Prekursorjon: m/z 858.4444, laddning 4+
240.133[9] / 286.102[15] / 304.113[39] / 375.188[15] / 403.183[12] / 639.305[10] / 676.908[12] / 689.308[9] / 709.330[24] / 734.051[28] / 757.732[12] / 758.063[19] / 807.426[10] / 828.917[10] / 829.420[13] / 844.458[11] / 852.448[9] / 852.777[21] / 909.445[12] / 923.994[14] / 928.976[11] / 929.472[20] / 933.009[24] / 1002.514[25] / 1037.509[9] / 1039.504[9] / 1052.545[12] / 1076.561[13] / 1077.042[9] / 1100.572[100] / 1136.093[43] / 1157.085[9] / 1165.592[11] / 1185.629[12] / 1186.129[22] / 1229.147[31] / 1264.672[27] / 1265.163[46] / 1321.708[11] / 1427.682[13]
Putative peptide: TSDVSQATLASVAPVFTVTKFDKQGNVTSFER (0.99)
Mods: none | Theoretical neutral mass: 3429.7416 Da | Precursor mass error: +2.0 ppm | Backbone bonds with an ion: 16 of 31 | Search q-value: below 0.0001 | Taxon: Homo sapiens
Peak labels:
240.133[9] <?> / 286.102[15] <b3-18> / 304.113[39] <b3> / 375.188[15] <a4> / 403.183[12] <b4> / 639.305[10] <y5> / 676.908[12] <?> / 689.308[9] <b7> / 709.330[24] <?> / 734.051[28] <y19^3> / 757.732[12] <y20^3> / 758.063[19] <y20^3+i> / 807.426[10] <?> / 828.917[10] <y14^2> / 829.420[13] <y14^2+i> / 844.458[11] <?> / 852.448[9] <?> / 852.777[21] <?> / 909.445[12] <y8> / 923.994[14] <?> / 928.976[11] <y16^2> / 929.472[20] <y16^2+i> / 933.009[24] <?> / 1002.514[25] <y17^2> / 1037.509[9] <y9> / 1039.504[9] <?> / 1052.545[12] <?> / 1076.561[13] <?> / 1077.042[9] <?> / 1100.572[100] <y19^2> / 1136.093[43] <y20^2> / 1157.085[9] <?> / 1165.592[11] <y10> / 1185.629[12] <y21^2> / 1186.129[22] <y21^2+i> / 1229.147[31] <y22^2> / 1264.672[27] <y23^2> / 1265.163[46] <y23^2+i> / 1321.708[11] <?> / 1427.682[13] <y12>

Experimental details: Organisms in this study: Homo sapiens and Mus musculus. Proteolysis: trypsin. The spectra were recorded on Q Exactive.